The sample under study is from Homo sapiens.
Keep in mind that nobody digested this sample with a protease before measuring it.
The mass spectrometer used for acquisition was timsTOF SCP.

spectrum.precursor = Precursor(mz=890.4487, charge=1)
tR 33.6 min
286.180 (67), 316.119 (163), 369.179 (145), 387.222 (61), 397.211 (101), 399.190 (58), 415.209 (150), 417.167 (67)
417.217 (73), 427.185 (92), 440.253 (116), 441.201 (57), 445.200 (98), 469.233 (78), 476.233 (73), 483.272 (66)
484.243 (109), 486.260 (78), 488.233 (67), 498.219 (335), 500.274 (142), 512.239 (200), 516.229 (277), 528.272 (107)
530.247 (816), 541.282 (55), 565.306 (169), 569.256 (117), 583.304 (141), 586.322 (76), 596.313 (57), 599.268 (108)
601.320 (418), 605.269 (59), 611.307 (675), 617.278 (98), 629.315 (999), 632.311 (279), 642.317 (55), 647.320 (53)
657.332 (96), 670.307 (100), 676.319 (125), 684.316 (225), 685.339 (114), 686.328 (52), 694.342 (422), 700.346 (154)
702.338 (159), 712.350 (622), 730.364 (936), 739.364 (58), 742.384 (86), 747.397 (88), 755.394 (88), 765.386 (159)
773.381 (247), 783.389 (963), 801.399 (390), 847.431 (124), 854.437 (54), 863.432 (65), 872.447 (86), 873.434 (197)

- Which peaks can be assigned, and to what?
  b3+ at 286.180 | int(AED) at 316.119 | a4+ at 387.222 | b4-H2O+ at 397.211 | b4+ at 415.209 | int(EDVT) at 445.200 | y5+ at 476.233 | b5-H2O+ at 512.239 | b5+ at 530.247 | a6+ at 601.320 | y6+ at 605.269 | b6-H2O+ at 611.307 | b6+ at 629.315 | y7+ at 676.319 | b7-H2O+ at 712.350 | b7+ at 730.364 | b8-H2O+ at 783.389 | b8+ at 801.399 | parent-H2O+ at 872.447 | parent-NH3+ at 873.434

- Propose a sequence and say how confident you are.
  TLAEDVTAA
Match confidence: 99%

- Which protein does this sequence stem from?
  Microtubule-associated protein 2 (MAP2, P11137), residues 1813 to 1821.

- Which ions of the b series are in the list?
  b3, b4, b5, b6, b7 and b8.

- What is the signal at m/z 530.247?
  Peak m/z 530.247 -> b5+: the first 5 residues (TLAED), charge 1+.

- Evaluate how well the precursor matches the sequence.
  That is an error of +2.4 ppm, since the calculated m/z is 890.4466.